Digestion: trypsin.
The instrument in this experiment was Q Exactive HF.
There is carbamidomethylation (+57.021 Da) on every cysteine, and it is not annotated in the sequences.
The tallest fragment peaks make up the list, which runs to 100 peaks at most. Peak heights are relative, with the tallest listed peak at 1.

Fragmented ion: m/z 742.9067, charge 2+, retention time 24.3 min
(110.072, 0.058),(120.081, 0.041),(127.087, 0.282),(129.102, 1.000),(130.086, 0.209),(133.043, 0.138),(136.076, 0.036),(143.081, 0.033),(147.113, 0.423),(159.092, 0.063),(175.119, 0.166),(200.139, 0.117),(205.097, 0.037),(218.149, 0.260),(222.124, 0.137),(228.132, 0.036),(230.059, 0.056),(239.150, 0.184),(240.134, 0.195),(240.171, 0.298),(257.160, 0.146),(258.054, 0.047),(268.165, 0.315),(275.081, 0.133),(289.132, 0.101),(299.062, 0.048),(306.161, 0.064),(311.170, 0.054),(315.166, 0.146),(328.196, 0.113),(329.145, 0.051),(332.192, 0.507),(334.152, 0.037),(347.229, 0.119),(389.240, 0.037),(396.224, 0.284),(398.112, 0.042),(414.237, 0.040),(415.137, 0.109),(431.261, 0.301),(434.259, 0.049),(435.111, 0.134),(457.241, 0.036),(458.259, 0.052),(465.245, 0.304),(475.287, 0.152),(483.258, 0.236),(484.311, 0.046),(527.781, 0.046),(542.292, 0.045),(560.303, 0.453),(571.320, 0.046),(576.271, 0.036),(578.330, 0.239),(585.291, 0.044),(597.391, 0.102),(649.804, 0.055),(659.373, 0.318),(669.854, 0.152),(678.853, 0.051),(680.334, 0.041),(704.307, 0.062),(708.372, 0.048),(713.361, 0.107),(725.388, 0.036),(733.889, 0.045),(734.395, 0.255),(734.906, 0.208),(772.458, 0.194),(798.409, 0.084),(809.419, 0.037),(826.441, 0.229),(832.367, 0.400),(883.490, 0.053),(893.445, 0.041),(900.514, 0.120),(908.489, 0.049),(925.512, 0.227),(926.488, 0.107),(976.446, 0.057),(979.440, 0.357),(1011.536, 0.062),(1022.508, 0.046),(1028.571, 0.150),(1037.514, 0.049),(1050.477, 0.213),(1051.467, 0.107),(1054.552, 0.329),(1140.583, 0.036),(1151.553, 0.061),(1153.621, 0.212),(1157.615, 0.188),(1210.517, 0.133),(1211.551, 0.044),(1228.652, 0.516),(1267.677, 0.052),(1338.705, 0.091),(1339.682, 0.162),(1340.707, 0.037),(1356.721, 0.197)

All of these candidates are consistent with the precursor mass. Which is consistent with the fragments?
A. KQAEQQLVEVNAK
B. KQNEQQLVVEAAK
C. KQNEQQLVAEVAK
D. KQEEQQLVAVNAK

A, which is KQAEQQLVEVNAK.

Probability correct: 99%
Marked peaks: y1-H2O 129.10, y1-NH3 130.09, y1 147.11, y2-H2O 200.14, y2 218.15, b2-H2O 239.15, b2-NH3 240.13, b2 257.16, b3-NH3 311.17, y3-NH3 315.17, b3 328.20, internal QAE 329.15, y3 332.19, y4-NH3 414.24, y4 431.26, b4 457.24, b9++ 527.78, y5-H2O 542.29, y5 560.30, y6 659.37, b12++ 669.85, y12++ 678.85, b6 713.36, precursor-NH3++ 734.40, y7 772.46, b7-NH3 809.42, b7 826.44, y8-NH3 883.49, y8 900.51, b8-NH3 908.49, b8 925.51, y9-NH3 1011.54, y9 1028.57, b9-NH3 1037.51, b9 1054.55, y10-NH3 1140.58, b10 1153.62, y10 1157.62, y11 1228.65, b12 1338.71, y12-NH3 1339.68, y12 1356.72